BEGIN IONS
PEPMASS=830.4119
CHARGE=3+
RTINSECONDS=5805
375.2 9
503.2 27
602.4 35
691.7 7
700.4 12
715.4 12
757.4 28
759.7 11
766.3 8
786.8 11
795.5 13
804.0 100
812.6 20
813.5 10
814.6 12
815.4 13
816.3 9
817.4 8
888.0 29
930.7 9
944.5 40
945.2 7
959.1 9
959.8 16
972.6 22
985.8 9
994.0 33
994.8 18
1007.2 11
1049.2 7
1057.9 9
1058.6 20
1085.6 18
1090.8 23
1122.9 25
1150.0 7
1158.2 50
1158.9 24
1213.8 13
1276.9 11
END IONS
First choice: (cam)-KLETDISQIQGEMEDIVQEAR
Reliability: 0.25
Other candidates: K(cam)LETDISQIQGEMEDIVQEAR (confidence 0.20); KLETD(cam)ISQIQGEMEDIVQEAR (confidence 0.15); KLE(cam)TDISQIQGEMEDIVQEAR (confidence 0.10)
Fragment matches (top candidate):
- y3, 375.2
- y4, 503.2
- y5, 602.4
- y6, 715.4
- y9, 1090.8
- y11, 1276.9
- y13 2+, 759.7
- b6, 757.4
- b8, 972.6
- b9, 1085.6
- b10, 1213.8
- b12 2+, 700.4
- b13 2+, 766.3
- b15 2+, 888.0
- b16 2+, 944.5
- b17 2+, 994.0
- b18 2+, 1057.9
- b19 2+, 1122.9
- b20 2+, 1158.2
- y14-H2O 2+, 814.6
- b12-H2O 2+, 691.7
- b18-H2O 2+, 1049.2
- b20-NH3 2+, 1150.0

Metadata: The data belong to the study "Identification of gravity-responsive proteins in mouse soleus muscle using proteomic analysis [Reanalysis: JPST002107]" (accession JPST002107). The sample is from Mus musculus. Conditions of this sample: strain: C57BL/6J; material: soleus muscle; treatment: hindlimb unloading. Proteolytic enzyme: trypsin. The mass spectrometer was LTQ Orbitrap Elite. Expect fragment mass errors of up to 0.5 m/z.